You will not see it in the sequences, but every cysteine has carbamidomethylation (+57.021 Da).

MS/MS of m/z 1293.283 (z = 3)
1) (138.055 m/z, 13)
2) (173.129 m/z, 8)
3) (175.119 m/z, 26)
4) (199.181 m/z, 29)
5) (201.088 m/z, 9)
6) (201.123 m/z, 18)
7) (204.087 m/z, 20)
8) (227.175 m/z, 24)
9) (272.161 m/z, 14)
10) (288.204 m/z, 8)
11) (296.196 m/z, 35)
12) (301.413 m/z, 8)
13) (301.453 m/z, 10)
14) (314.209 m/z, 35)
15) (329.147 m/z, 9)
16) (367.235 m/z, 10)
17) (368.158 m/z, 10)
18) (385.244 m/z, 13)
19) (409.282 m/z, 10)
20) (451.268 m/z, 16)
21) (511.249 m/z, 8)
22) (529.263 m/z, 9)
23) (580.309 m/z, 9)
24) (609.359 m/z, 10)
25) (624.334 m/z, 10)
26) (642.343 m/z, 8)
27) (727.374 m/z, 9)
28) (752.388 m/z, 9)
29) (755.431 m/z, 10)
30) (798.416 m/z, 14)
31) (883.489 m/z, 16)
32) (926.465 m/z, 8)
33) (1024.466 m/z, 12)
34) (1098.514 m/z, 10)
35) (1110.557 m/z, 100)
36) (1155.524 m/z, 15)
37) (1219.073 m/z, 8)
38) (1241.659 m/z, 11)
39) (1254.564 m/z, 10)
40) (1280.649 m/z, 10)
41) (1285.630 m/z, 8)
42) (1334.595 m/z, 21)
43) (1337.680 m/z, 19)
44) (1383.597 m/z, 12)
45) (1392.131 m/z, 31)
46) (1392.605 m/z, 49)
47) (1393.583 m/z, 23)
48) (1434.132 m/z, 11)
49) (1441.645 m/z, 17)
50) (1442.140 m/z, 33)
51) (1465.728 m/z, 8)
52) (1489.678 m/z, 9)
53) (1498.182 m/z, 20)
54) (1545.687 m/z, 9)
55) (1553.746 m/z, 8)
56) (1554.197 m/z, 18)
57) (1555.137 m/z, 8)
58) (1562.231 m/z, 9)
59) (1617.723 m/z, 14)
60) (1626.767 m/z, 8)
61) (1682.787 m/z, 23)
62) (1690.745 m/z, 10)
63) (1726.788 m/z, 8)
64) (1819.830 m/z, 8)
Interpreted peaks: y1 +R = 175.12, y2 +I = 288.20, y3 +Y = 451.27, y4 +E = 580.31, y5 +F = 727.37, y6 +A = 798.42, y7 +Q = 926.47, y9 +PS = 1110.56, y11 +GL = 1280.65, y12 +G = 1337.68, y13 +Q = 1465.73, y15 +GC = 1682.79, y16 +H = 1819.83, y18²⁺ +NN = 1024.47, y21²⁺ +QNF = 1219.07, y22²⁺ +A = 1254.56, y23²⁺ +C = 1334.60, y24²⁺ +D = 1392.13, y25²⁺ +V = 1441.65, y26²⁺ +L = 1498.18, y27²⁺ +Q = 1562.23, y29²⁺ +EQ = 1690.75, b2 +LL = 227.18, b3 +S = 314.21, b7 = 755.43, b8 +Q = 883.49, b19²⁺ = 1098.51, y24-NH3²⁺ = 1383.60, y26-NH3²⁺ = 1489.68, y28-NH3²⁺ = 1617.72, b3-H2O = 296.20, b4-H2O = 409.28, b6-H2O = 609.36, a2 = 199.18, internal LS-CO = 173.13, internal AE = 201.09, internal LS = 201.12, internal SLA = 272.16, internal AEQ = 329.15, internal LSLA = 385.24, y25²⁺ M+1 = 1442.14
Rank 1: LLSLAEQQLVDCAQNFNNHGCQGGLPSQAFEYIR [confident, 99%]
Theoretical neutral mass: 3876.8312 Da | Share of listed intensity explained: 71%

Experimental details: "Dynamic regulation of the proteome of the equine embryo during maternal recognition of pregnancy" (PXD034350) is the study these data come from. Species sampled: Equus caballus. Recorded for this sample: material: embryo (conceptus). The peptides come from proteins digested with trypsin. Peptides were fragmented with HCD and the spectra were recorded on Q Exactive HF.